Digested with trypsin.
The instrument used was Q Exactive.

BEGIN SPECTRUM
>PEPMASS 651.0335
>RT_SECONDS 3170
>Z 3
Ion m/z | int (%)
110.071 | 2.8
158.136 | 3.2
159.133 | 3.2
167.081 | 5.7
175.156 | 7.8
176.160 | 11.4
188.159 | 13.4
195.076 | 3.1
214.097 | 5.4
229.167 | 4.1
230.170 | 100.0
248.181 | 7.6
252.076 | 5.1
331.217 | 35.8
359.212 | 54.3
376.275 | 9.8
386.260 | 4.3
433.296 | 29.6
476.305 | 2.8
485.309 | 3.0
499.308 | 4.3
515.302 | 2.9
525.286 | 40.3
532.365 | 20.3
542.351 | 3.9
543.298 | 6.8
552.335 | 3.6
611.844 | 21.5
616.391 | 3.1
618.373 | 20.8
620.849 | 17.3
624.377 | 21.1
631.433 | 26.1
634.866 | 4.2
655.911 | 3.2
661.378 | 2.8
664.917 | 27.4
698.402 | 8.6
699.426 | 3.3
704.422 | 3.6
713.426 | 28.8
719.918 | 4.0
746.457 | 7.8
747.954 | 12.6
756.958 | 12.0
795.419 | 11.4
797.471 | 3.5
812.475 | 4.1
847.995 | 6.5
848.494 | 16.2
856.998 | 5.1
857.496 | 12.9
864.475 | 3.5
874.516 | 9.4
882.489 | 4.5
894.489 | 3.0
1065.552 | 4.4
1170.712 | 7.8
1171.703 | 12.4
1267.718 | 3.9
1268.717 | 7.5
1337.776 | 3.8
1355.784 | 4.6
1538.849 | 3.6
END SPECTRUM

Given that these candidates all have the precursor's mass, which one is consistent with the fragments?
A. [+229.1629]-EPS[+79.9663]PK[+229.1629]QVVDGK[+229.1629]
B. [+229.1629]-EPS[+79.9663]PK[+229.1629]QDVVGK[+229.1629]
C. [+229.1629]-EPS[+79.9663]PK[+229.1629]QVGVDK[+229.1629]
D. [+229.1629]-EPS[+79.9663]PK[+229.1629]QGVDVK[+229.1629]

B; [+229.1629]-EPS[+79.9663]PK[+229.1629]QDVVGK[+229.1629].

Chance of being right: 0.99
What each peak is: 230.17 [tag ion], 331.22 [a1+], 359.21 [b1+], 376.28 [y1+], 433.30 [y2+], 525.29 [b3-H3PO4+], 532.37 [y3+], 611.84 [b7-H3PO4++], 616.39 [y7++], 618.37 [parent-H3PO4+++], 631.43 [y4+], 655.91 [y8-H2O++], 661.38 [b8-H3PO4++], 664.92 [y8++], 698.40 [internal PK[+229.1629]QD], 699.43 [y9-H3PO4++], 746.46 [y5+], 747.95 [y10-H3PO4++], 797.47 [internal PK[+229.1629]QDV], 857.50 [y6-NH3+], 874.52 [y6+]